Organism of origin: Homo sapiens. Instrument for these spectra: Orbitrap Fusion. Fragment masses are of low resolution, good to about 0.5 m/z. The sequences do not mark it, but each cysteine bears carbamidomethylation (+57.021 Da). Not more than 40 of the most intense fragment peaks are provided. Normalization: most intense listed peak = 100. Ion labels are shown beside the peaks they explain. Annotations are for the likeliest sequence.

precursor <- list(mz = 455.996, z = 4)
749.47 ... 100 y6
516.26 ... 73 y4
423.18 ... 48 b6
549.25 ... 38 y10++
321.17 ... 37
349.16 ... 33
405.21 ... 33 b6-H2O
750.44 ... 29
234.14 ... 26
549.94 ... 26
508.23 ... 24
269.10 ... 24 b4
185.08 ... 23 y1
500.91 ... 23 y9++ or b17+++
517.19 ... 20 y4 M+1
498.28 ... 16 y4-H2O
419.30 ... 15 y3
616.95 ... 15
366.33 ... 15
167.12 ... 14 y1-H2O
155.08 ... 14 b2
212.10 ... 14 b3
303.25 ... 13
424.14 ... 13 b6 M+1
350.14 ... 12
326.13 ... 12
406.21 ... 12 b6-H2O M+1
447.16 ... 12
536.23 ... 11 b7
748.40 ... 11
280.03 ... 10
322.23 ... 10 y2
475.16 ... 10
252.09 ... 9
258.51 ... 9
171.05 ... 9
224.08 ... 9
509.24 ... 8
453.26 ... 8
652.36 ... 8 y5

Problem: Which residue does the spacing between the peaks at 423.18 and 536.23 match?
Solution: The gap comes to 113.05. The residue that fits is leucine or isoleucine (L/I), residue mass 113.08.

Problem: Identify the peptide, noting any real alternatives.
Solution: PGGGPGLSTPGGHPK(+8.01)PPHR(+10.01) (prob. 0.99)

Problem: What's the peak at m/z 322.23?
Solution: You are looking at y2 at m/z 322.23, which corresponds to the last 2 residues (HR), charge 1+.

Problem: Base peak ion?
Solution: m/z 749.47, ion y6, the last 6 residues (PKPPHR), charge 1+.

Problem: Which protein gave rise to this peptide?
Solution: Splicing factor, proline- and glutamine-rich (SFPQ, P23246), residues 218 to 236.